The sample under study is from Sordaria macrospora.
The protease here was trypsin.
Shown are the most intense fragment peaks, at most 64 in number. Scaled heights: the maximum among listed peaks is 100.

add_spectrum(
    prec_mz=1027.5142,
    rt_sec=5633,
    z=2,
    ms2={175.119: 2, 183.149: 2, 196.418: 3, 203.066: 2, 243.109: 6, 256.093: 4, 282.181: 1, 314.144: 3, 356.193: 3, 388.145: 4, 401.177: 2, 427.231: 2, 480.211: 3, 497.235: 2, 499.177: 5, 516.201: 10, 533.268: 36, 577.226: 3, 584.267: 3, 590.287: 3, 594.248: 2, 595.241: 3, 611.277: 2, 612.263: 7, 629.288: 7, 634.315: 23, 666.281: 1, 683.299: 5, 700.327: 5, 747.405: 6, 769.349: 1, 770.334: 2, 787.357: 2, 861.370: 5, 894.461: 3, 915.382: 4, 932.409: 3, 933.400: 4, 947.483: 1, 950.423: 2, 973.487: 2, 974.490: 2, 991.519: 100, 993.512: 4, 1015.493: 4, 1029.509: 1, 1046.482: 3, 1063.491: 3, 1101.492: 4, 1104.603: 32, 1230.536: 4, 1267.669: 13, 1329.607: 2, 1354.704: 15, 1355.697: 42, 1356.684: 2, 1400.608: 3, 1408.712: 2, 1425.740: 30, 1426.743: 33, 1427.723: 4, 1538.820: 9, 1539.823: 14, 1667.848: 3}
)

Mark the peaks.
[(175.119, "y1"), (533.268, "y5"), (634.315, "y6"), (747.405, "y7"), (894.461, "y8"), (991.519, "y9"), (1104.603, "y10"), (1267.669, "y11"), (1354.704, "y12"), (1425.740, "y13"), (1538.820, "y14"), (203.066, "b2"), (388.145, "b4"), (516.201, "b5"), (629.288, "b6"), (700.327, "b7"), (787.357, "b8"), (950.423, "b9"), (974.490, "y9-NH3"), (1408.712, "y13-NH3"), (256.093, "b3-H2O"), (499.177, "b5-NH3"), (611.277, "b6-H2O"), (612.263, "b6-NH3"), (683.299, "b7-NH3"), (769.349, "b8-H2O"), (770.334, "b8-NH3"), (932.409, "b9-H2O"), (933.400, "b9-NH3"), (1046.482, "b10-NH3"), (243.109, "internal NQ"), (314.144, "internal ANQ"), (356.193, "internal NQL"), (401.177, "internal SANQ"), (427.231, "internal ANQL"), (1426.743, "y13 13C"), (1539.823, "y14 13C")]

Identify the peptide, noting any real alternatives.
DSANQLASYLPFLTPSSSR (0.99)

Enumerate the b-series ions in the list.
b2, b4, b5, b6, b7, b8 and b9.

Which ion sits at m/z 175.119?
m/z 175.119 is due to y1, that is, the last residue (R), charge 1+.

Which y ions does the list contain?
y1, y5, y6, y7, y8, y9, y10, y11, y12, y13 and y14.